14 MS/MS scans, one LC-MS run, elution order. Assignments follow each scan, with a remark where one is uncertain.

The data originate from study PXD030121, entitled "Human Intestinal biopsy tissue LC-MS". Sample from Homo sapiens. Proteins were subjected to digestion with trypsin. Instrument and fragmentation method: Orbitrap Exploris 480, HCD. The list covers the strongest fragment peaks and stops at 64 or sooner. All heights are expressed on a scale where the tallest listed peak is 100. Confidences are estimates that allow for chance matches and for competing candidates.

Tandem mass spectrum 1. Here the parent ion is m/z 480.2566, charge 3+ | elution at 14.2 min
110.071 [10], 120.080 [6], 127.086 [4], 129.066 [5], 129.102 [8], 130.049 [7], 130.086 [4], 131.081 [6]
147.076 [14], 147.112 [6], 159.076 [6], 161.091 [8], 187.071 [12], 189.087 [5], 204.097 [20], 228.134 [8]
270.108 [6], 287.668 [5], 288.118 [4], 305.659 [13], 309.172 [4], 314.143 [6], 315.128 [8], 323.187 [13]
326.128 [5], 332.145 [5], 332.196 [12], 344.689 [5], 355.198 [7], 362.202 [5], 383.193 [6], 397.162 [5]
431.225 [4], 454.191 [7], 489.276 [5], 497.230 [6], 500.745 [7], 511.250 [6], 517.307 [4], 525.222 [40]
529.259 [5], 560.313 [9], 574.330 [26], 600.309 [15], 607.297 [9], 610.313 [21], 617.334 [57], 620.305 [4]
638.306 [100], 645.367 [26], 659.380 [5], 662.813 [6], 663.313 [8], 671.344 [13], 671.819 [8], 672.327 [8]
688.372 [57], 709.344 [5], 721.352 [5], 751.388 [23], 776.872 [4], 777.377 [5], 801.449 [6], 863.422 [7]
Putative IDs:
- MGHAGAIIAGGK(+43.01)GGAK (confidence 85%)
Precursor mass error: -2.1 ppm
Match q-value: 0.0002
Species: Homo sapiens
Stretches of unproven order: M1-H3, G5-A6, G11-A15
Explained peaks: 110.071 -> imm(H), 129.066 -> internal-AG, 129.102 -> y1-H2O, 130.086 -> y1-NH3, 147.112 -> y1, 309.172 -> y7++, 326.128 -> b3, 344.689 -> y8++, 397.162 -> b4, 431.225 -> b10-H2O++, 497.230 -> a6, 525.222 -> b6, 560.313 -> y6, 600.309 -> y7-NH3, 610.313 -> a7, 617.334 -> y7, 638.306 -> b7, 671.344 -> y8-NH3, 688.372 -> y8, 751.388 -> b8, 801.449 -> y9

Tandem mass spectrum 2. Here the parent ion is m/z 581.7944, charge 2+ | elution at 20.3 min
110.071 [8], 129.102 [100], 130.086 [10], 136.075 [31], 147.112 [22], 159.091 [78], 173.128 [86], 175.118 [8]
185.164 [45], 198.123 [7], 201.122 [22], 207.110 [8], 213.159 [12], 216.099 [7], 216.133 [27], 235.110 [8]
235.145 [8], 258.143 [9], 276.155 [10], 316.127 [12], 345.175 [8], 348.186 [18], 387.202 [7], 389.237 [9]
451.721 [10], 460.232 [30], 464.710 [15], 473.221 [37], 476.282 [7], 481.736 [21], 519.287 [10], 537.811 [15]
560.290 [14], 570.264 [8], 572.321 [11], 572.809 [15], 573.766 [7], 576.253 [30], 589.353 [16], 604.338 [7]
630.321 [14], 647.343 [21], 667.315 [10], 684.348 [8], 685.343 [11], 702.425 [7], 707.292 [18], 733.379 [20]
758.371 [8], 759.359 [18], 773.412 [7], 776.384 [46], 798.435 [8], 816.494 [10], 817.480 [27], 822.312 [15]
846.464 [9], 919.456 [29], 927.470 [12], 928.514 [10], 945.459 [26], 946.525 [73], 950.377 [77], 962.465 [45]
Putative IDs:
- SLWEQK(+43.01)GGSK (confidence 85%)
Precursor mass error: -3.1 ppm
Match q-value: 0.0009
Species: Homo sapiens
Stretches of unproven order: S1-L2, G7-S9
Explained peaks: 129.102 -> y1-H2O, 130.086 -> y1-NH3, 147.112 -> y1, 159.091 -> imm(W), 173.128 -> a2, 201.122 -> b2, 216.133 -> y2-H2O, 348.186 -> y4, 387.202 -> b3, 473.221 -> y8-NH3++, 481.736 -> y8++, 519.287 -> y5, 630.321 -> y6-NH3, 647.343 -> y6, 758.371 -> y7-H2O, 759.359 -> y7-NH3, 776.384 -> y7, 962.465 -> y8

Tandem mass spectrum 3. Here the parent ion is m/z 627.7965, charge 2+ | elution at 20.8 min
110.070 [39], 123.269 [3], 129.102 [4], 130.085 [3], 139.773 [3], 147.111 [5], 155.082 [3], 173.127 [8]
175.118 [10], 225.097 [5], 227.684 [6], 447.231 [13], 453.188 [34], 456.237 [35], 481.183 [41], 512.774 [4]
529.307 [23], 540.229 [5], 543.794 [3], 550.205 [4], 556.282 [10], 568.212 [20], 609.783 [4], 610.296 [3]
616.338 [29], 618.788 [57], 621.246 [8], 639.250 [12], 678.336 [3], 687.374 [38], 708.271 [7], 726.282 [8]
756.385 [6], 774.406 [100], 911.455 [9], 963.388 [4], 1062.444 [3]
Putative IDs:
- C(+39.99)SLHSASPASVR (confidence 75%)
Explained peaks: 110.070 -> imm(H), 175.118 -> y1, 225.097 -> internal-HS, 447.231 -> y9-H2O++, 453.188 -> a4, 456.237 -> y9++, 481.183 -> b4, 512.774 -> y10++, 529.307 -> y5, 550.205 -> b5-H2O, 568.212 -> b5, 616.338 -> y6, 618.788 -> prec-H2O++, 621.246 -> b6-H2O, 639.250 -> b6, 687.374 -> y7, 708.271 -> b7-H2O, 726.282 -> b7, 774.406 -> y8, 911.455 -> y9, 963.388 -> b10-H2O

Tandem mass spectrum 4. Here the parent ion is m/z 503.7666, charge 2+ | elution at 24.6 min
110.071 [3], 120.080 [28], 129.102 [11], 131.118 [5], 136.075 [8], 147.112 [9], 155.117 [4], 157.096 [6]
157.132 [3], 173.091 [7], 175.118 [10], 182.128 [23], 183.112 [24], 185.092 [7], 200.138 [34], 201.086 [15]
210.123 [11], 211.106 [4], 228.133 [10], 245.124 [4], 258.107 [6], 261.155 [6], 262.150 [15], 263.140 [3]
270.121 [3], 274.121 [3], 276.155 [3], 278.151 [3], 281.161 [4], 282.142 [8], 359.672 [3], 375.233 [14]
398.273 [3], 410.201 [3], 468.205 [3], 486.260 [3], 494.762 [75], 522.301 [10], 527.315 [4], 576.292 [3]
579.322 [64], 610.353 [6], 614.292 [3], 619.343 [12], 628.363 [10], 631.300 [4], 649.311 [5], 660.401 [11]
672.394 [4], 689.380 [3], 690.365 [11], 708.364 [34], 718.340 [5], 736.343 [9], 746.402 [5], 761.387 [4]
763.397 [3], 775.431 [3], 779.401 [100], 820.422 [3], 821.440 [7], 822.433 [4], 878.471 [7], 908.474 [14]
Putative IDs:
- QVAEGFISR (confidence 99%)
Precursor mass error: -5.7 ppm
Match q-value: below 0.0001
Species: Homo sapiens
Stretches of unproven order: none
Explained peaks: 120.080 -> imm(F), 173.091 -> internal-AE-CO, 175.118 -> y1, 200.138 -> a2, 201.086 -> internal-AE, 210.123 -> b2-H2O, 211.106 -> b2-NH3, 228.133 -> b2, 245.124 -> y2-NH3, 258.107 -> internal-AEG, 262.150 -> y2, 281.161 -> b3-H2O, 282.142 -> b3-NH3, 375.233 -> y3, 410.201 -> b4-H2O, 468.205 -> b5-NH3, 494.762 -> prec-H2O++, 522.301 -> y4, 579.322 -> y5, 614.292 -> b6-H2O, 708.364 -> y6, 761.387 -> y7-H2O, 779.401 -> y7, 878.471 -> y8

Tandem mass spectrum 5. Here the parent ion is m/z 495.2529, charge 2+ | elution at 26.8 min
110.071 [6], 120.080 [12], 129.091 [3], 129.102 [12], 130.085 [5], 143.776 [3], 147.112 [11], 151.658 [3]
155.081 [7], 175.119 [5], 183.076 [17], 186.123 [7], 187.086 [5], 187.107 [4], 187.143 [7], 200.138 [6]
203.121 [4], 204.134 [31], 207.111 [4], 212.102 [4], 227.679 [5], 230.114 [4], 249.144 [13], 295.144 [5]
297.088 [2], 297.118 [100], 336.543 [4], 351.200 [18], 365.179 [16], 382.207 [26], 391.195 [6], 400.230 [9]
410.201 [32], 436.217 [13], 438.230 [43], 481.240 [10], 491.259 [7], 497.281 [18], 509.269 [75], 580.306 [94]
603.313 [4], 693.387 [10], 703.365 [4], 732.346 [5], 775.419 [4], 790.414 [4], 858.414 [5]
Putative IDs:
- (-18.01)-EANLAASFGK (confidence 75%)
Explained peaks: 120.080 -> imm(F), 129.102 -> y1-H2O, 130.085 -> y1-NH3, 147.112 -> y1, 155.081 -> a2, 183.076 -> b2, 186.123 -> y2-H2O, 187.107 -> y2-NH3, 204.134 -> y2, 212.102 -> internal-AAS-H2O, 230.114 -> internal-AAS, 297.118 -> b3, 351.200 -> y3, 382.207 -> a4, 410.201 -> b4, 438.230 -> y4, 481.240 -> b5, 491.259 -> y5-H2O, 509.269 -> y5, 580.306 -> y6, 693.387 -> y7, 790.414 -> y8-NH3

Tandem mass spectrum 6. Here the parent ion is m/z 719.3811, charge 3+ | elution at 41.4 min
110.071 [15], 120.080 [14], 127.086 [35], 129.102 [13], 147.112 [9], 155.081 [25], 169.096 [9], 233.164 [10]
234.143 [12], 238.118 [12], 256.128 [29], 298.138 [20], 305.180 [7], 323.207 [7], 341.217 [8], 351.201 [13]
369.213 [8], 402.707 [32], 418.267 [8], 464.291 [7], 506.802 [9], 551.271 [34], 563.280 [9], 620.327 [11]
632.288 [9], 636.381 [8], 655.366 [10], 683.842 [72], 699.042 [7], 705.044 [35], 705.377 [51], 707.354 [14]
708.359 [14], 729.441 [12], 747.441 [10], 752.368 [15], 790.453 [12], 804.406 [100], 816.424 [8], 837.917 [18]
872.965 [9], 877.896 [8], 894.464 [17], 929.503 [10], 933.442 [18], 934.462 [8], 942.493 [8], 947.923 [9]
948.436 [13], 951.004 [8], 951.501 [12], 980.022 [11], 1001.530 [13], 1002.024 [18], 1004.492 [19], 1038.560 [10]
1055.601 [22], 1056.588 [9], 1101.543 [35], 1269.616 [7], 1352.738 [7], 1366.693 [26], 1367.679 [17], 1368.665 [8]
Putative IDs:
- GPTLLK(+43.01)HPPAPAEPSSDLASK (confidence 90%)
Precursor mass error: -2.7 ppm
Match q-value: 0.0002
Species: Homo sapiens
Stretches of unproven order: G1-P2, P9-A10, S16-D17
Explained peaks: 110.071 -> imm(H), 127.086 -> a2, 129.102 -> y1-H2O, 147.112 -> y1, 155.081 -> b2, 169.096 -> internal-PA, 234.143 -> y2, 238.118 -> b3-H2O, 256.128 -> b3, 298.138 -> internal-PAE, 305.180 -> y3, 341.217 -> a4, 351.201 -> b4-H2O, 369.213 -> b4, 402.707 -> y8++, 418.267 -> y4, 464.291 -> b5-H2O, 551.271 -> y11++, 563.280 -> internal-PPAPAE, 620.327 -> y6, 683.842 -> y14++, 707.354 -> y7, 752.368 -> y15++, 790.453 -> b7, 804.406 -> y8, 837.917 -> y16++, 894.464 -> y17++, 933.442 -> y9, 942.493 -> y18-NH3++, 951.004 -> y18++, 951.501 -> y18++ iso1, 1001.530 -> y19++, 1002.024 -> y19++ iso1, 1004.492 -> y10, 1038.560 -> b10-NH3, 1055.601 -> b10, 1101.543 -> y11, 1269.616 -> y13, 1352.738 -> b13, 1366.693 -> y14

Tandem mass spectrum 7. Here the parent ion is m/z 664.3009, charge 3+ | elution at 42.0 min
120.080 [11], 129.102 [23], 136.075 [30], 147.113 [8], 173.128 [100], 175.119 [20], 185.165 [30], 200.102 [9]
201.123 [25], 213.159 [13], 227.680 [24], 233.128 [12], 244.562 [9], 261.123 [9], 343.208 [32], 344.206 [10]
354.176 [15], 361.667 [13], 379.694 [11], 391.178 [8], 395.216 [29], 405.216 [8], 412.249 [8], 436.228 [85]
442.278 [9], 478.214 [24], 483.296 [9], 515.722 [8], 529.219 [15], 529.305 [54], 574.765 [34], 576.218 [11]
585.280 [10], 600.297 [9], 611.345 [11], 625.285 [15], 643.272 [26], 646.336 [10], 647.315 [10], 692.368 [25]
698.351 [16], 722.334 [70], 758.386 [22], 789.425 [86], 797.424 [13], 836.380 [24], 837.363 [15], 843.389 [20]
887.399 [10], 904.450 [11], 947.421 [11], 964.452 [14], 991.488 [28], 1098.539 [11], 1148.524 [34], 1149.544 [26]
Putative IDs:
- SIGGGIDQDPSQNPFSEDK (confidence 99%)
Precursor mass error: -5.4 ppm
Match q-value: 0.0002
Species: Homo sapiens
Stretches of unproven order: S1-I2, G3-D7, Q8-D9, P10-S11, E17-D18
Explained peaks: 120.080 -> imm(F), 129.102 -> y1-H2O, 147.113 -> y1, 173.128 -> a2, 201.123 -> b2, 354.176 -> b5-H2O, 361.667 -> y6++, 391.178 -> y3, 478.214 -> y4, 574.765 -> y10++, 600.297 -> b7, 625.285 -> y5, 722.334 -> y6, 836.380 -> y7, 843.389 -> b9, 887.399 -> y17-NH3++, 947.421 -> y8-NH3, 964.452 -> y8, 1148.524 -> y10

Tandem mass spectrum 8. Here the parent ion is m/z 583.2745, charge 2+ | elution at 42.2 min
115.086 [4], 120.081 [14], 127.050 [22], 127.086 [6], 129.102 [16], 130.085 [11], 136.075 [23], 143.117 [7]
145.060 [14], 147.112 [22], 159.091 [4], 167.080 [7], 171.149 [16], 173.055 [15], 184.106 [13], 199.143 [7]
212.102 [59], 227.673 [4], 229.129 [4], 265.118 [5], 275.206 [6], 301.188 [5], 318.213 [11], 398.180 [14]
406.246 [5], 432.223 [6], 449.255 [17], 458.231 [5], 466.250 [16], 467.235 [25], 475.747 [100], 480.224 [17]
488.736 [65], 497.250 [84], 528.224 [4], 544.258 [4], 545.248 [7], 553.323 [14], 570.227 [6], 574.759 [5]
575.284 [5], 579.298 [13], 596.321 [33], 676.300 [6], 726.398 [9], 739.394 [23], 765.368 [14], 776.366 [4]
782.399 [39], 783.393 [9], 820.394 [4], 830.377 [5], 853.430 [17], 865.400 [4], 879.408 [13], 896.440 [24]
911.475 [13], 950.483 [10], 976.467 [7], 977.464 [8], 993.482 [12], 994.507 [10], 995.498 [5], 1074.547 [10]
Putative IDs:
- GDPNWFMK(+43.01)K (confidence 90%)
Precursor mass error: -3.6 ppm
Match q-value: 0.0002
Species: Homo sapiens
Stretches of unproven order: G1-D2
Explained peaks: 120.081 -> imm(F), 129.102 -> y1-H2O, 130.085 -> y1-NH3, 145.060 -> a2, 147.112 -> y1, 159.091 -> imm(W), 173.055 -> b2, 184.106 -> internal-PN-CO, 212.102 -> internal-PN, 301.188 -> y2-NH3, 318.213 -> y2, 398.180 -> internal-PNW, 432.223 -> y3-NH3, 449.255 -> y3, 488.736 -> y7-NH3++, 497.250 -> y7++, 545.248 -> internal-PNWF, 570.227 -> b5, 574.759 -> prec-NH3++, 579.298 -> y4-NH3, 596.321 -> y4, 765.368 -> y5-NH3, 782.399 -> y5, 879.408 -> y6-NH3, 896.440 -> y6, 976.467 -> y7-NH3, 977.464 -> y7-NH3 iso1, 993.482 -> y7

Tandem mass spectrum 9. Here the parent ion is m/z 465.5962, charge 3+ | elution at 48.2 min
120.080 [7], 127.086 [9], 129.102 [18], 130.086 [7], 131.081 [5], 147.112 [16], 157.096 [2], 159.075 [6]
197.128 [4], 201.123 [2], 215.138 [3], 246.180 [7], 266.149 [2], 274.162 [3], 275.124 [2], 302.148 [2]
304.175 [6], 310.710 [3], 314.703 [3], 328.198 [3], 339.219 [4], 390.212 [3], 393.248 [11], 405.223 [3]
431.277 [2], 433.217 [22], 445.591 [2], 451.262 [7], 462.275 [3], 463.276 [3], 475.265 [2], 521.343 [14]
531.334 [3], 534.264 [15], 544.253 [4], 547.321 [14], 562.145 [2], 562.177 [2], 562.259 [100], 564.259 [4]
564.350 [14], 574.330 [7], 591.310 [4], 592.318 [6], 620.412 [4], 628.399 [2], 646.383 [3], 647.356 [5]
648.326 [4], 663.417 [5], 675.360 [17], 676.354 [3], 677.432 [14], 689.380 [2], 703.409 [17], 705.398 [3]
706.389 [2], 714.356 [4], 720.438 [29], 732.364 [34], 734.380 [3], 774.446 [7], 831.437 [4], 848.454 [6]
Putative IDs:
- RFEELGVK(+43.01)FVK (confidence 90%)
Precursor mass error: -3.6 ppm
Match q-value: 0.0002
Species: Homo sapiens
Stretches of unproven order: R1-F2
Explained peaks: 120.080 -> imm(F), 129.102 -> y1-H2O, 130.086 -> y1-NH3, 147.112 -> y1, 157.096 -> internal-GV, 197.128 -> y3++, 246.180 -> y2, 274.162 -> y4-NH3++, 304.175 -> b2, 328.198 -> internal-GVK(+43.01), 393.248 -> y3, 405.223 -> a3, 433.217 -> b3, 475.265 -> internal-GVK(+43.01)F, 534.264 -> a4, 544.253 -> b4-H2O, 547.321 -> y4-NH3, 562.259 -> b4, 564.350 -> y4, 646.383 -> y5-NH3, 663.417 -> y5, 703.409 -> y6-NH3, 714.356 -> b6-H2O, 720.438 -> y6, 732.364 -> b6, 831.437 -> b7

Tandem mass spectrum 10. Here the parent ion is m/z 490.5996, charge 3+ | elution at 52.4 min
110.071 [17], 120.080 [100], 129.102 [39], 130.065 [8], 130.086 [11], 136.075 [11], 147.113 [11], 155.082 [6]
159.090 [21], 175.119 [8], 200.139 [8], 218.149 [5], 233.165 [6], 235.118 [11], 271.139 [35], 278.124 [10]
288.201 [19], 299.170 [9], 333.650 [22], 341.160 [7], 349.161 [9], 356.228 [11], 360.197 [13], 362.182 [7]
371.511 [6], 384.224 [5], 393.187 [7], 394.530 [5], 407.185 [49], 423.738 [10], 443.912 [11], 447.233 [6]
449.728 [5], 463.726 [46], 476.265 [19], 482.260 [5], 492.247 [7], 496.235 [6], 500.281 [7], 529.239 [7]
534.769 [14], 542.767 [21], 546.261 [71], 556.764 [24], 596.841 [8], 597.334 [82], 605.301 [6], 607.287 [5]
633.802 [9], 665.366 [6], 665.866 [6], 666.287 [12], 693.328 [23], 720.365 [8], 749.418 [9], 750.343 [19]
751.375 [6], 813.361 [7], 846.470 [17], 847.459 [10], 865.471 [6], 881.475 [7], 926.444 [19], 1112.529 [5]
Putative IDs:
- (+43.01)-PHAFKPGDLVFAK (confidence 75%)
Explained peaks: 110.071 -> imm(H), 120.080 -> imm(F), 129.102 -> y1-H2O, 130.086 -> y1-NH3, 147.113 -> y1, 200.139 -> y2-H2O, 218.149 -> y2, 278.124 -> b2, 349.161 -> b3, 423.738 -> y8++, 443.912 -> y12+++, 482.260 -> internal-PGDLV, 596.841 -> y11++, 665.366 -> y12++, 665.866 -> y12++ iso1, 749.418 -> y7, 846.470 -> y8

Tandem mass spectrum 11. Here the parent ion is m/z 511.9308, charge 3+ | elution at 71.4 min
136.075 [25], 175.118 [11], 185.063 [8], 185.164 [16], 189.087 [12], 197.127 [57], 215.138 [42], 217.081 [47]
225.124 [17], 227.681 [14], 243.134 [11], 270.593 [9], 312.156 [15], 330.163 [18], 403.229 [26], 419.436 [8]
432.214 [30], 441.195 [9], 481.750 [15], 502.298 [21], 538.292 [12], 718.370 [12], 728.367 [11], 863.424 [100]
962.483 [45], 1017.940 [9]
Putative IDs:
- ELSELVYT(-18.01)DVLDR (confidence 30%)
- ELSELVYTD(-18.01)VLDR (confidence 25%)
These differ only in where the modification sits.
Explained peaks (best match): 136.075 -> imm(Y), 175.118 -> y1, 189.087 -> internal-SE-CO, 215.138 -> a2, 217.081 -> internal-SE, 225.124 -> b2-H2O, 243.134 -> b2, 312.156 -> b3-H2O, 330.163 -> b3, 403.229 -> y3, 432.214 -> y7++, 441.195 -> b4-H2O, 481.750 -> y8++, 502.298 -> y4, 538.292 -> y9++, 863.424 -> y7, 962.483 -> y8

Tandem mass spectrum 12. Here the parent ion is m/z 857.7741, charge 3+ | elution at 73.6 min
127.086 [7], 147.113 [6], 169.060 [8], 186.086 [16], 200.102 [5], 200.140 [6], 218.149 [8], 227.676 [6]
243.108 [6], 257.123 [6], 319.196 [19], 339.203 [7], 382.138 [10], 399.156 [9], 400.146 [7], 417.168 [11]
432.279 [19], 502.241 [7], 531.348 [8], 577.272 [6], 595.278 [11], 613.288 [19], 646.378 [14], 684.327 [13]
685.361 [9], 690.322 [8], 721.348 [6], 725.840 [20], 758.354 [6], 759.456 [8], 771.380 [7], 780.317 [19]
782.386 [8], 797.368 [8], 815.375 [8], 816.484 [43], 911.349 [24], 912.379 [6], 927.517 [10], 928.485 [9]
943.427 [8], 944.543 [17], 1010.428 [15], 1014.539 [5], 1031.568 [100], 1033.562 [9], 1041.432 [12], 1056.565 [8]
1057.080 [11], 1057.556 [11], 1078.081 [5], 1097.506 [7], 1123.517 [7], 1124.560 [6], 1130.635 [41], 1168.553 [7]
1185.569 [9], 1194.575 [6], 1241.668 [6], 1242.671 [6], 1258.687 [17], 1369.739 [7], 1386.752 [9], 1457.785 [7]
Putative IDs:
- GQGSSPVAMQK(+43.01)AQQVSQGLDVLTAK (confidence 90%)
Precursor mass error: -4.6 ppm
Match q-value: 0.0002
Species: Homo sapiens
Stretches of unproven order: G1-Q2, P6-V7
Explained peaks: 147.113 -> y1, 169.060 -> b2-NH3, 186.086 -> b2, 200.102 -> internal-AQ, 200.140 -> y2-H2O, 218.149 -> y2, 243.108 -> b3, 257.123 -> internal-QQ, 319.196 -> y3, 399.156 -> b5-H2O, 400.146 -> b5-NH3, 417.168 -> b5, 432.279 -> y4, 502.241 -> internal-AMQK(+43.01), 531.348 -> y5, 595.278 -> b7-H2O, 613.288 -> b7, 646.378 -> y6, 684.327 -> b8, 685.361 -> y13-NH3++, 721.348 -> b14++, 759.456 -> y7, 797.368 -> b9-H2O, 815.375 -> b9, 816.484 -> y8, 927.517 -> y9-NH3, 943.427 -> b10, 944.543 -> y9, 1014.539 -> y10-NH3, 1031.568 -> y10, 1078.081 -> y20++, 1097.506 -> b11-NH3, 1130.635 -> y11, 1168.553 -> b12-NH3, 1185.569 -> b12, 1241.668 -> y12-NH3, 1242.671 -> y12-NH3 iso1, 1258.687 -> y12, 1369.739 -> y13-NH3, 1386.752 -> y13, 1457.785 -> y14

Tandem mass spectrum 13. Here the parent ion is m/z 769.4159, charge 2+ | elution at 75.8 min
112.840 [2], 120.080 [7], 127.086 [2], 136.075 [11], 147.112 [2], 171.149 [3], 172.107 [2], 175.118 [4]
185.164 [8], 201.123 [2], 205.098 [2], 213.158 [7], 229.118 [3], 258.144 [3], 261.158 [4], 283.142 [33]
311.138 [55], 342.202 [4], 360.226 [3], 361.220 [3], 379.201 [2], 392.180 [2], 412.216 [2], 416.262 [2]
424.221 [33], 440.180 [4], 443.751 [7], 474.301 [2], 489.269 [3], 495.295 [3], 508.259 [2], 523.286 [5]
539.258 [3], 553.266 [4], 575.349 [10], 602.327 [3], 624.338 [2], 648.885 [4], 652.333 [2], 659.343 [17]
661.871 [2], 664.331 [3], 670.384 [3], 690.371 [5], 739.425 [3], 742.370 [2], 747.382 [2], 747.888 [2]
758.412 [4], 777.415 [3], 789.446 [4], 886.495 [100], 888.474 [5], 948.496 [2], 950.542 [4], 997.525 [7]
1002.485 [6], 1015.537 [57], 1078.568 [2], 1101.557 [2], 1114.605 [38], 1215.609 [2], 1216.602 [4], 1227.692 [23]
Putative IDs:
- YFLVEPVDTLSVR (confidence 99%)
Precursor mass error: -1.0 ppm
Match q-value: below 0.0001
Species: Homo sapiens
Stretches of unproven order: Y1-F2, S11-V12
Explained peaks: 120.080 -> imm(F), 136.075 -> imm(Y), 175.118 -> y1, 185.164 -> internal-LV-CO, 201.123 -> internal-LS, 213.158 -> internal-LV, 229.118 -> internal-VE, 261.158 -> internal-FL, 283.142 -> a2, 311.138 -> b2, 342.202 -> internal-LVE, 360.226 -> internal-FLV, 361.220 -> y3, 424.221 -> b3, 443.751 -> y8++, 474.301 -> y4, 489.269 -> internal-FLVE, 495.295 -> a4, 523.286 -> b4, 575.349 -> y5, 624.338 -> a5, 652.333 -> b5, 690.371 -> y6, 789.446 -> y7, 886.495 -> y8, 997.525 -> y9-H2O, 1015.537 -> y9, 1114.605 -> y10, 1227.692 -> y11

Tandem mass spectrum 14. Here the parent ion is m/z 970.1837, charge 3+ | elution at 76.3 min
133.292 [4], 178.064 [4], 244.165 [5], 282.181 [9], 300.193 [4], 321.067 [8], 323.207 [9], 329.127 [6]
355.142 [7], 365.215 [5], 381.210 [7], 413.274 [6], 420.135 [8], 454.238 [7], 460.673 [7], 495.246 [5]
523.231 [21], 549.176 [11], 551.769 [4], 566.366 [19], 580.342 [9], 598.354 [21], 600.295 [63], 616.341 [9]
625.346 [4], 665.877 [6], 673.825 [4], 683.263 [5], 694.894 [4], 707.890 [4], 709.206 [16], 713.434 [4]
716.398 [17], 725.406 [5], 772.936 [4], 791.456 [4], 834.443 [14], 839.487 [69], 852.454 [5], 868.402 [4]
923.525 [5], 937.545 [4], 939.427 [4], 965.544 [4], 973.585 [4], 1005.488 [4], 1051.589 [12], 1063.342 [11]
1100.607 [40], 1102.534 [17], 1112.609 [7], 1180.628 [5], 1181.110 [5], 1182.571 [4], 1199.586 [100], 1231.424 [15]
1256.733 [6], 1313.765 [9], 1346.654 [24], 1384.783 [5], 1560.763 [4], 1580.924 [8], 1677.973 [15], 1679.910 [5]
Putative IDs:
- VTVLGQPK(+43.01)ANPTVTLFPPSSEELQANK (confidence 40%)
Explained peaks: 282.181 -> b3-H2O, 300.193 -> b3, 413.274 -> b4, 454.238 -> internal-GQPK(+43.01), 551.769 -> y10++, 580.342 -> b6-H2O, 598.354 -> b6, 600.295 -> y11++, 616.341 -> b12-H2O++, 625.346 -> b12++, 665.877 -> b13-H2O++, 673.825 -> y12++, 716.398 -> b14-H2O++, 725.406 -> b14++, 772.936 -> b15-H2O++, 937.545 -> b9, 1005.488 -> y9, 1051.589 -> b10, 1102.534 -> y10, 1182.571 -> y11-NH3, 1199.586 -> y11, 1346.654 -> y12